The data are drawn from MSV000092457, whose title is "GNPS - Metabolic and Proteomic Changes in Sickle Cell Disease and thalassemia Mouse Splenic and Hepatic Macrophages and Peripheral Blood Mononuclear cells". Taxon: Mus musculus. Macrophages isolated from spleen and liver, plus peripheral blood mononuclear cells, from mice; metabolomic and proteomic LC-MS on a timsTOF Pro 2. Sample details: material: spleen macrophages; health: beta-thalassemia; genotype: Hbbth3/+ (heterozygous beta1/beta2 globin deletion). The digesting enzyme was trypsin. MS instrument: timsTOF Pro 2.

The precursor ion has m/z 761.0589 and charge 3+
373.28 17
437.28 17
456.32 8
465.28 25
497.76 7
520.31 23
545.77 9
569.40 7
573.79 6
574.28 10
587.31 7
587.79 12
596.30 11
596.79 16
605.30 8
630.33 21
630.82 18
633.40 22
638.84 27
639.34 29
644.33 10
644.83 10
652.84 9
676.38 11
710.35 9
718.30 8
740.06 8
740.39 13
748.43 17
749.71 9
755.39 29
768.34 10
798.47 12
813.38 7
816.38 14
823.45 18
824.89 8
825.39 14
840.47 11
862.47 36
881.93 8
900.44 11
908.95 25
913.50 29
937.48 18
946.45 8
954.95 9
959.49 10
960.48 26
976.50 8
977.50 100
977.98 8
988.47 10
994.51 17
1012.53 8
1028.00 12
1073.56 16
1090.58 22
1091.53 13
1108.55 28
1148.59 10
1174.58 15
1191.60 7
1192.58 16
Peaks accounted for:
937.48 y8
994.51 y9
497.76 y9++
1108.55 y10
652.84 y12++
977.50 b9
976.50 y9-H2O
1091.53 y10-NH3
545.77 y10-H2O++
644.33 y12-NH3++
959.49 b9-H2O
960.48 b9-NH3
755.39 precursor-NH3+++
644.83 y12-NH3++ isotope
Candidate: AVLC[Carbamidomethyl]NQPPPVPNGKVEGSDFR
Conf.: weak
Could also be: none found